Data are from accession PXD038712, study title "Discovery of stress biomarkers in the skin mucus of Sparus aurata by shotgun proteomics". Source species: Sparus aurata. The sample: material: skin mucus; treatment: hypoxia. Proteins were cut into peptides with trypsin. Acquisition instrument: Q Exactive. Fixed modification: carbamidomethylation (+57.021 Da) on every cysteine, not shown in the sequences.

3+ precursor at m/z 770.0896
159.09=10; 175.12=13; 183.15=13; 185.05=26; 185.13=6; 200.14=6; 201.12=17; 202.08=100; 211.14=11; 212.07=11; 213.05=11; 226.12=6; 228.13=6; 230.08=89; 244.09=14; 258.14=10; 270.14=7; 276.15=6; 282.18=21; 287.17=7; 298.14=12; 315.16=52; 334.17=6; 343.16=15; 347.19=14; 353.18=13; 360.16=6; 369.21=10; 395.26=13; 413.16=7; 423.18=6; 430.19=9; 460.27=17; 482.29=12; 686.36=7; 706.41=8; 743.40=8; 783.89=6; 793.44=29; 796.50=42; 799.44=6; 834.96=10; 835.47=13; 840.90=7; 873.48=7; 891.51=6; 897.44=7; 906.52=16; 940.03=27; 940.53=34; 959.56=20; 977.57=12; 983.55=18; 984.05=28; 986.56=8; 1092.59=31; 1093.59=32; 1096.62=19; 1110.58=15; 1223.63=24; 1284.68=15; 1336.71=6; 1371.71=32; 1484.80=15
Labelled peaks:
y1: 175.12
y7: 796.50
y8: 959.56
y9: 1096.62
y11: 1284.68
y12: 1371.71
y12++: 686.36
y13: 1484.80
y14++: 799.44
y15++: 834.96
y16++: 891.51
y17++: 940.03
y18++: 983.55
b2: 230.08
b3: 343.16
b4: 430.19
b2-H2O: 212.07
b2-NH3: 213.05
b4-NH3: 413.16
a2: 202.08
a3: 315.16
int(PL-CO): 183.15
int(LA): 185.13
int(NI-CO): 200.14
int(IS): 201.12
int(PL): 211.14
int(NI): 228.13
int(ISG): 258.14
int(PLA): 282.18
int(SPLA): 369.21
int(PLAL): 395.26
y15++ M+1: 835.47
y17++ M+1: 940.53
y18++ M+1: 984.05
Best candidate: DNISPLALISGMHYPLAQLVR
P(correct): 0.99
Modifications: none
Precursor error: +2.6 ppm
From protein: Vitellogenin domain-containing protein (apobb.1, A0A671W882)
Protein's organism: Sparus aurata
Neutral mass: 2307.247 Da
Order not fixed by the main ion series: D1-N2, G11-M12, P15-V20